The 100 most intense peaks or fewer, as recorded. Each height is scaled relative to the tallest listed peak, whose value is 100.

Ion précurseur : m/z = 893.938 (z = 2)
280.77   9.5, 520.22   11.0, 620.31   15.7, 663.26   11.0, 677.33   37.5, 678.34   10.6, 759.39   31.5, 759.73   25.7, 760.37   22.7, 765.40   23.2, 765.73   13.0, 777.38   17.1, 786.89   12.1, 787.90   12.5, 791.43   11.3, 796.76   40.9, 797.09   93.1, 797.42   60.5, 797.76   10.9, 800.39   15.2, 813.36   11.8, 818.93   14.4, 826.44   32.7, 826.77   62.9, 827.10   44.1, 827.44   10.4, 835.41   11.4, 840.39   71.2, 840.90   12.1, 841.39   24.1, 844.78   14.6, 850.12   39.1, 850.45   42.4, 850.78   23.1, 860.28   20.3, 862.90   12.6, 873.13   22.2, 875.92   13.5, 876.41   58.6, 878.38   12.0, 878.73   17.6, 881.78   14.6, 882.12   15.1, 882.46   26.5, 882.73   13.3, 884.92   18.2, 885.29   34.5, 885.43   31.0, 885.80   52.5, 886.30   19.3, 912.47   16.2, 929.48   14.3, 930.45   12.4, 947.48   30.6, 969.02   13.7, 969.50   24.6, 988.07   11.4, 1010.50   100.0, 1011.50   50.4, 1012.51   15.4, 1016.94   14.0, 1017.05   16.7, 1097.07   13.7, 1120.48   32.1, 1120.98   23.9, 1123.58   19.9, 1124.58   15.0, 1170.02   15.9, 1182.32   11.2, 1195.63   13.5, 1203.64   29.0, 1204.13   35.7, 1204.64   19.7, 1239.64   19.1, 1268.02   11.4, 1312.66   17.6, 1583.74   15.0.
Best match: DVFNSTIGIYGMGDIGK 90%
Molecular formula: C79H123N19O26S
Monoisotopic mass: 1785.8607 Da
Share of listed intensity explained: 26%
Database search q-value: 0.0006
Neutral mass: 1785.861 Da
Residues the ladder does not order: D1-V2, F3-T6, G8-I9, M12-I15, G16-K17
Ions assigned: 620.31 is y6, 677.33 is y7, 678.34 is y7 isotope, 777.38 is b7, 786.89 is y15 2+, 840.39 is y8, 841.39 is y8 isotope, 884.92 is precursor-H2O 2+, 885.43 is precursor-NH3 2+, 929.48 is b9-H2O, 930.45 is b9-NH3, 947.48 is b9, 1010.50 is y10, 1011.50 is y10 isotope, 1123.58 is y11, 1124.58 is y11 isotope, 1583.74 is b15

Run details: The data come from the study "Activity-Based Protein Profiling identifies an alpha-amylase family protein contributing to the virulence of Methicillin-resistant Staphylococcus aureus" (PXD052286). Sample source (organism): Staphylococcus aureus. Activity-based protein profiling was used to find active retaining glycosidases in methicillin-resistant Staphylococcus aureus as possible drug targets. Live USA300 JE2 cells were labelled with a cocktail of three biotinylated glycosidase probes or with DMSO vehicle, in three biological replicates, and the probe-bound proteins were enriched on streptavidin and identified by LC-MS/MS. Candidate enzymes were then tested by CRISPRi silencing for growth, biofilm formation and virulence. Experimental condition: strain: USA300 JE2; material: cells; medium: tryptic soy agar with 100 mM MgCl2; time: 24 h growth; extract: streptavidin enrichment of probe-labelled proteins. The sample was digested using trypsin. These are CID spectra acquired on LTQ Orbitrap.